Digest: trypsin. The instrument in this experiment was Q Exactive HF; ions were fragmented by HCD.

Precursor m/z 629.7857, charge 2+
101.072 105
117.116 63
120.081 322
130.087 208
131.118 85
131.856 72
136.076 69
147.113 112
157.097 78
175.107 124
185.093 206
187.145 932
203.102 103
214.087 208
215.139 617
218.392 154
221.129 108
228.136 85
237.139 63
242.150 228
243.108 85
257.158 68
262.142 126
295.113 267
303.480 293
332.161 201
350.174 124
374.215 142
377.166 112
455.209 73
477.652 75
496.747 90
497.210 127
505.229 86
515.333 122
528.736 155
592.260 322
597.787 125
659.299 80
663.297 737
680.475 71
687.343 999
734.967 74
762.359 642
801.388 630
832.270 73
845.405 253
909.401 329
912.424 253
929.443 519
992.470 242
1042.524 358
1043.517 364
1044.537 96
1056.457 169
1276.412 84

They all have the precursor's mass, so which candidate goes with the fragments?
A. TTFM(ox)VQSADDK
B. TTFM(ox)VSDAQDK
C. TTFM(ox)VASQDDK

Option C: TTFM(ox)VASQDDK. Matching b and y ions: 12 for A, 11 for B and 14 for C.

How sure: 99%
Marked peaks:
147.113: y1
262.142: y2
377.166: y3
505.229: y4
592.260: y5
663.297: y6
762.359: y7
909.401: y8
455.209: y8++
1056.457: y9
528.736: y9++
203.102: b2
350.174: b3
497.210: b4
130.087: y1-NH3
845.405: y8-CH4SO
992.470: y9-CH4SO
185.093: b2-H2O
332.161: b3-H2O
175.107: a2
597.787: parent-CH4SO++
101.072: imm Q
120.081: imm F
Looks chimeric with: TIIQNPSEAQR/2 at m/z 628.83, with b2 215.139, y3 374.215, y6 687.343, y7 801.388, y8 929.443